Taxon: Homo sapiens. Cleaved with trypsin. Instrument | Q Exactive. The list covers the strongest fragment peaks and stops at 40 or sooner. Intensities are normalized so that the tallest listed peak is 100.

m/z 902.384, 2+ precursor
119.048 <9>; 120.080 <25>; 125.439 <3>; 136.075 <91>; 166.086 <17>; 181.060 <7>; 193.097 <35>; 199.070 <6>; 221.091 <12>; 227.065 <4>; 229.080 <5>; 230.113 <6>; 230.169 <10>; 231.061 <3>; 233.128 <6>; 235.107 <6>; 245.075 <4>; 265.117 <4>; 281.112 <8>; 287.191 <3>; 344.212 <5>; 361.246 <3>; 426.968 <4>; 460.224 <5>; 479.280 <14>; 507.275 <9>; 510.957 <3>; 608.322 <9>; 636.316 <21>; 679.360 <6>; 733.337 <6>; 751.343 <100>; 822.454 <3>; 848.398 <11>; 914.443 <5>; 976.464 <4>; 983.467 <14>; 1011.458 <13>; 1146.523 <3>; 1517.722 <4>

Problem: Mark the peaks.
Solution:
y1+	166.086
y2+	281.112
b1+	287.191
b2+	344.212
b3+	507.275
b4+	636.316
b5+	751.343
b6+	848.398
b7+	1011.458
b5-H2O+	733.337
a3+	479.280
a4+	608.322
a7+	983.467
int. GY-CO	193.097
int. GY	221.091
int. ED-H2O	227.065
int. ED	245.075
immonium F	120.080
immonium Y	136.075
tag ion	230.169

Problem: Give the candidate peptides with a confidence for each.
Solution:
* [+229.1629]-GGYEDPYYGYEDF, probability 99%

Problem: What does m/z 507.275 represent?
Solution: m/z 507.275 is identified as b3+, representing the first 3 residues (GGY), charge 1+.

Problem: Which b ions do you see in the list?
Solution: b1, b2, b3, b4, b5, b6 and b7.

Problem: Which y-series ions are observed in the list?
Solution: y1 and y2.